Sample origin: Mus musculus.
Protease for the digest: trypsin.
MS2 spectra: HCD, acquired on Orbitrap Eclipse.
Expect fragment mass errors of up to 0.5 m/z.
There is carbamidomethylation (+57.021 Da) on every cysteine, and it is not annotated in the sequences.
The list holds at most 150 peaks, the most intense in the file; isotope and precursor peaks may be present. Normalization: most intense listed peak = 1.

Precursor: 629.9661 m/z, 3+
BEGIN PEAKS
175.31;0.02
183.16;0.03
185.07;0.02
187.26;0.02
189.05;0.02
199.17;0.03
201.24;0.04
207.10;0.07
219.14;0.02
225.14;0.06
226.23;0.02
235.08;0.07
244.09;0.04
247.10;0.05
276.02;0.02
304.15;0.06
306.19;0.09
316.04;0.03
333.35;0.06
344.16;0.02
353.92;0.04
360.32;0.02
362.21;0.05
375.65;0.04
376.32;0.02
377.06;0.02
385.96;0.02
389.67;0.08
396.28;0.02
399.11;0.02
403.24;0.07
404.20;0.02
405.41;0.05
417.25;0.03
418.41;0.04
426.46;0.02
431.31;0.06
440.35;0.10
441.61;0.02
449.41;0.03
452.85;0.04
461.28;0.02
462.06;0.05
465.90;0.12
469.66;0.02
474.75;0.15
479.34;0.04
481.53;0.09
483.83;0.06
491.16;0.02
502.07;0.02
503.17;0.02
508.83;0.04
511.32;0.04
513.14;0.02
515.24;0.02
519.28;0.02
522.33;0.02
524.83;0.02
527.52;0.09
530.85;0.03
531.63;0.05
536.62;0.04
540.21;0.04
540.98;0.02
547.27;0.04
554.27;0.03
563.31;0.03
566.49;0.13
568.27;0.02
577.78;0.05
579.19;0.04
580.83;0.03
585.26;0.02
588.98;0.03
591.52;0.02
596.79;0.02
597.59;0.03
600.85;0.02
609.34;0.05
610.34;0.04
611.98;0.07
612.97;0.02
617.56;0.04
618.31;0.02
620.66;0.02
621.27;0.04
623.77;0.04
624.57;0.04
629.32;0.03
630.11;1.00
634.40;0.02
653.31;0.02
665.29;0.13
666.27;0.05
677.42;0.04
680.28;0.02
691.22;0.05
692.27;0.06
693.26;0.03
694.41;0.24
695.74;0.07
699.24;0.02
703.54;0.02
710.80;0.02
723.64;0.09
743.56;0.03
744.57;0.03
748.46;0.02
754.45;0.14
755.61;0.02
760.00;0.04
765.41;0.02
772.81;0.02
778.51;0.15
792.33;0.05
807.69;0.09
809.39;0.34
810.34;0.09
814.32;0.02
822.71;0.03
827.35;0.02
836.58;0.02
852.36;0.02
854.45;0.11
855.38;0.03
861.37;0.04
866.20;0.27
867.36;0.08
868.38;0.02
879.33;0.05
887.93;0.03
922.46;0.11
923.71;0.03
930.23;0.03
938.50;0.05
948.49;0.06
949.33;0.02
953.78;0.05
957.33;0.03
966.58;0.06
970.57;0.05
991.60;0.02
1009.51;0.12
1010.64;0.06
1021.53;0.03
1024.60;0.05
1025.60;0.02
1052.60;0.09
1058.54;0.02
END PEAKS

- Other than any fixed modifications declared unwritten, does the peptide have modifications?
  Modifications to report: none.

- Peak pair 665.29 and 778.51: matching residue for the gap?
  The gap amounts to 113.22; the matching residue is leucine or isoleucine (L/I) at residue mass 113.08.

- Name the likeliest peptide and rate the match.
    SHHSTDITSLDQYVER, 99%

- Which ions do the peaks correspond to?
  m/z 304.15: y2+
m/z 403.24: y3+
m/z 566.49: y4+
m/z 694.41: y5+
m/z 809.39: y6+
m/z 922.46: y7+
m/z 1009.51: y8+
m/z 225.14: b2+
m/z 362.21: b3+
m/z 665.29: b6+
m/z 333.35: b6++
m/z 778.51: b7+
m/z 389.67: b7++
m/z 879.33: b8+
m/z 440.35: b8++
m/z 483.83: b9++
m/z 540.21: b10++
m/z 743.56: b13++
m/z 792.33: y6-NH3+
m/z 207.10: b2-H2O+
m/z 344.16: b3-H2O+
m/z 474.75: b9-H2O++
m/z 404.20: y3+ M+1
m/z 666.27: b6+ M+1
m/z 810.34: y6+ M+1
m/z 1010.64: y8+ M+1